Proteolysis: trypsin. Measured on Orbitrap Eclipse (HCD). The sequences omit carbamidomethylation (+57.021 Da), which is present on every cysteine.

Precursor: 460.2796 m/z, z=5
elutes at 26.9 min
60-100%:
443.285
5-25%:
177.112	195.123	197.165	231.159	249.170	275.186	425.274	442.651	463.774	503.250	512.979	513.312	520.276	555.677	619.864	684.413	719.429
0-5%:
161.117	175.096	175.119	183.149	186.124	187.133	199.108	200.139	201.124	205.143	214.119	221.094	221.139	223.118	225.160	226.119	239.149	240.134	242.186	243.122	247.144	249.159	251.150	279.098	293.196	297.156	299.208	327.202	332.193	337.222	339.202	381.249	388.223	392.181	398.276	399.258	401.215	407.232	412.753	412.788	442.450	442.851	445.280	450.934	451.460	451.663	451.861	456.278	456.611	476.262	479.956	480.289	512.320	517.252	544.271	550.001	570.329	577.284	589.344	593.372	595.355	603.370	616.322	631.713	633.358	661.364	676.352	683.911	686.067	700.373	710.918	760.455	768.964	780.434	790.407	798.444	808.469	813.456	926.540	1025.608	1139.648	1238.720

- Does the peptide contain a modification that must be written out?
  The answer is no.

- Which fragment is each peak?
  332.193 [y3 +GQK], 544.271 [y5 +PD], 700.373 [y6 +R], 813.456 [y7 +I], 407.232 [y7²⁺], 926.540 [y8 +L], 463.774 [y8²⁺], 1025.608 [y9 +V], 513.312 [y9²⁺], 1139.648 [y10 +N], 570.329 [y10²⁺], 1238.720 [y11 +V], 619.864 [y11²⁺], 683.911 [y12²⁺ +K], 456.278 [y12³⁺], 719.429 [y13²⁺ +A], 479.956 [y13³⁺], 768.964 [y14²⁺ +V], 512.979 [y14³⁺], 555.677 [y15³⁺ +K], 593.372 [y16³⁺ +I], 631.713 [y17³⁺ +D], 686.067 [y18³⁺ +Y], 242.186 [b2 +KL], 520.276 [b4 +YD], 633.358 [b5 +I], 710.918 [y13-NH3²⁺], 760.455 [y14-NH3²⁺], 225.160 [b2-NH3], 388.223 [b3-NH3], 503.250 [b4-NH3], 299.208 [internal-KVA], 327.202 [internal-NVL], 392.181 [internal-LYD], 398.276 [internal-VAKV], 456.611 [y12³⁺ isotope], 480.289 [y13³⁺ isotope], 684.413 [y12²⁺ isotope]

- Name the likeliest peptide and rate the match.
  KLYDIKVAKVNVLIRPDGQK, high, 99%

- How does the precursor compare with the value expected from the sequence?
  theoretical_mz=460.2799; error=-0.6 ppm.

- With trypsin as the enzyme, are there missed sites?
  The sequence shows 3: after K1, K6 and K9.

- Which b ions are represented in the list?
  b2, b4 and b5.

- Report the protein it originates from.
  IP17216p (RpL23a, A1A6X4), residues 228 to 247.